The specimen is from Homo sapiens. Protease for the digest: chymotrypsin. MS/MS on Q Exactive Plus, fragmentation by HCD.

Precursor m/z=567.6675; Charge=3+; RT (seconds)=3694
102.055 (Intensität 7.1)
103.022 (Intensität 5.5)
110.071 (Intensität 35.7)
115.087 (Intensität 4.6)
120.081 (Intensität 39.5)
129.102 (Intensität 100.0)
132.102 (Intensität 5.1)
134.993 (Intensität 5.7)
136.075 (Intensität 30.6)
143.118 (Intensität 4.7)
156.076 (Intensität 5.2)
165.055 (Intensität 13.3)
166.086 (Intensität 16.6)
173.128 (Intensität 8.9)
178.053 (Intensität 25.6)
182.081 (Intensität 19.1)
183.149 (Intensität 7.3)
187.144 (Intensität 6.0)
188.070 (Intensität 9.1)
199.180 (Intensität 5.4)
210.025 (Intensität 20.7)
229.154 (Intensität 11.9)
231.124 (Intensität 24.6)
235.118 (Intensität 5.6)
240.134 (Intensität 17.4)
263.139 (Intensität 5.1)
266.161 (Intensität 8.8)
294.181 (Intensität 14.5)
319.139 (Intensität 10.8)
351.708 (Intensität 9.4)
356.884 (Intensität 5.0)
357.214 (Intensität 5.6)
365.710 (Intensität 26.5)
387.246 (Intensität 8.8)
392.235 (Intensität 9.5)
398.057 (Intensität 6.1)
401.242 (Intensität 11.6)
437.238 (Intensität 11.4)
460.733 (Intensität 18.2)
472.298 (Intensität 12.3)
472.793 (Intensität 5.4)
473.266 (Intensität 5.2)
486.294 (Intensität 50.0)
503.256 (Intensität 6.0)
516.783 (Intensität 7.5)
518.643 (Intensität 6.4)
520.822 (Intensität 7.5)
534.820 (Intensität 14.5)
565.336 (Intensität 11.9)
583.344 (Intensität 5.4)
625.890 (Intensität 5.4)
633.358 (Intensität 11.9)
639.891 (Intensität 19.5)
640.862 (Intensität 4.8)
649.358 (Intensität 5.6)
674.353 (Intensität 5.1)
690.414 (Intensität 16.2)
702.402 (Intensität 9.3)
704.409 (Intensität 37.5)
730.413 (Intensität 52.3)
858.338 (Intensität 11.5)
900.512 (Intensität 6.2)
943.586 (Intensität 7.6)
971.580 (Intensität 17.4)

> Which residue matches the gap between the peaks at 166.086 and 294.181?
The spacing comes out at 128.095. That corresponds to lysine (K), residue mass 128.095.

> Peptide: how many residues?
A total of 15 residues.

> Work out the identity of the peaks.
{"102.055": "Imm-E", "120.081": "Imm-F", "166.086": "y1", "294.181": "y2", "351.708": "b6²⁺", "365.710": "y6²⁺", "392.235": "b7-H2O²⁺", "401.242": "b7²⁺", "437.238": "internal PPLE", "473.266": "b4", "486.294": "b9²⁺", "534.820": "b10²⁺", "565.336": "internal PPLEK", "583.344": "b11²⁺", "633.358": "y5", "639.891": "b12²⁺", "702.402": "b6", "704.409": "b13²⁺", "730.413": "y6", "900.512": "y8", "943.586": "a9", "971.580": "b9"}

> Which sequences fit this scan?
MGRKTKVGLPPLEKF
Reliability: near certain, 99%

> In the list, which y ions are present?
y1, y2, y5, y6 and y8.

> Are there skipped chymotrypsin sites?
1, after L12.

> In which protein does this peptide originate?
Trifunctional enzyme subunit beta, mitochondrial (HADHB, P55084), residues 403 to 417.